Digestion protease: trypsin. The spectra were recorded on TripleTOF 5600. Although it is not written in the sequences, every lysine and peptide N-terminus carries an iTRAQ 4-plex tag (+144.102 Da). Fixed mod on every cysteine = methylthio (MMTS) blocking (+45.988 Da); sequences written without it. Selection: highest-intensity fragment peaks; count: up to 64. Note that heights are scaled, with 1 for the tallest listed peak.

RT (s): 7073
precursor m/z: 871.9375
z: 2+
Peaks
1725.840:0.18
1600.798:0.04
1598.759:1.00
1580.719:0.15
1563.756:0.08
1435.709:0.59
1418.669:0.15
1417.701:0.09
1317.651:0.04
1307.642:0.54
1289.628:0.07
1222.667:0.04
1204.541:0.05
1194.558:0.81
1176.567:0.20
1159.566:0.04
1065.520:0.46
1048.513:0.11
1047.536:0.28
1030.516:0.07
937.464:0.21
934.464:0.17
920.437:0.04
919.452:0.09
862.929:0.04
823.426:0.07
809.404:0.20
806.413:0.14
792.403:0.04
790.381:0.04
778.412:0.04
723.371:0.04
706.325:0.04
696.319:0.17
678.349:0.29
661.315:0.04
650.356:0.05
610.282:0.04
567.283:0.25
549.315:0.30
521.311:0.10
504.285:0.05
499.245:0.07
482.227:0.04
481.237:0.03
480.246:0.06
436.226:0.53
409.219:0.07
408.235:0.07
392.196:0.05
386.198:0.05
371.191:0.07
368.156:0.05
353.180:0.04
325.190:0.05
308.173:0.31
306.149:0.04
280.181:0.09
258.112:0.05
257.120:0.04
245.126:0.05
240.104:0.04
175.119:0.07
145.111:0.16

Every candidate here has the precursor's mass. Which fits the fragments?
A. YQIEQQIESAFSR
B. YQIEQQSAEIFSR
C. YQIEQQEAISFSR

Choose A, YQIEQQIESAFSR.

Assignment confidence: 99%
Annotated peaks: y1 at 175.119, y2-NH3 at 245.126, internal-QQ at 257.120, a1 at 280.181, b1 at 308.173, internal-QIE-H2O at 353.180, internal-QIE at 371.191, y3-NH3 at 392.196, a2 at 408.235, y3 at 409.219, b2 at 436.226, y4 at 480.246, internal-QIEQ at 499.245, a3 at 521.311, b3 at 549.315, y5 at 567.283, a4 at 650.356, b4-NH3 at 661.315, b4 at 678.349, y6 at 696.319, a5 at 778.412, b5 at 806.413, y7 at 809.404, precursor-H2O^2+ at 862.929, y8-H2O at 919.452, y8-NH3 at 920.437, b6 at 934.464, y8 at 937.464, b7-NH3 at 1030.516, b7 at 1047.536, y9-NH3 at 1048.513, y9 at 1065.520, b8-NH3 at 1159.566, y10-H2O at 1176.567, y10 at 1194.558, y11-H2O at 1289.628, y11 at 1307.642, b10-NH3 at 1317.651, y12-H2O at 1417.701, y12-NH3 at 1418.669, y12 at 1435.709